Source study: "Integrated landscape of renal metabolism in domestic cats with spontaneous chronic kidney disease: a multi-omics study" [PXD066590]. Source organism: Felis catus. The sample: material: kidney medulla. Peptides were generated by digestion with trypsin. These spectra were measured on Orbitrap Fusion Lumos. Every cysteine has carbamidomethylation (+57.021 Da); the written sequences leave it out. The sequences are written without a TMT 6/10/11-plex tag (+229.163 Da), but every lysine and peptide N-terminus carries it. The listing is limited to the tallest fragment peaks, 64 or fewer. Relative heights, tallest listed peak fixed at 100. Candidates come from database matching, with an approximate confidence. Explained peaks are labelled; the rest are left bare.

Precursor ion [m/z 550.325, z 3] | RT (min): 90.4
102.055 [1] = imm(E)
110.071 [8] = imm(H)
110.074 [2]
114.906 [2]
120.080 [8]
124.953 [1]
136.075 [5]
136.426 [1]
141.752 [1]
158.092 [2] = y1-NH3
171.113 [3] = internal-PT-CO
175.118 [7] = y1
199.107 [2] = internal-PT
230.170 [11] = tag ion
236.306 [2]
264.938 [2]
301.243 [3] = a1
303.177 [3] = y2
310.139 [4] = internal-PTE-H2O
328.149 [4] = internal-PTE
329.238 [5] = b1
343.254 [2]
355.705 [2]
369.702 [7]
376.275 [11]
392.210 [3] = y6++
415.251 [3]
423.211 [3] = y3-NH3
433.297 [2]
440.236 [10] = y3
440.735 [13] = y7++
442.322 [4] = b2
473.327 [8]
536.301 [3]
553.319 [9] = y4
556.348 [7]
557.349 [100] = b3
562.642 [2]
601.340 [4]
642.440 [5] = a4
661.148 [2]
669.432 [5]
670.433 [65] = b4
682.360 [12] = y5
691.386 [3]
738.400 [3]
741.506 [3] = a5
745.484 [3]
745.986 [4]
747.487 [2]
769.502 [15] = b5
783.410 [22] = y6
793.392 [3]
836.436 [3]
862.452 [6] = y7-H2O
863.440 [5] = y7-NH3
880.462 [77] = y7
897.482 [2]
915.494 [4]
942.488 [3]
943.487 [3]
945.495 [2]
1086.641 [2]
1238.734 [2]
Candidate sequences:
#1 VLDIVPTEIHQR (prob. 0.99)
Elemental formula: C71[13C]4H126N19[15N]O21; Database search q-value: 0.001; Specificity: one end was not made by the enzyme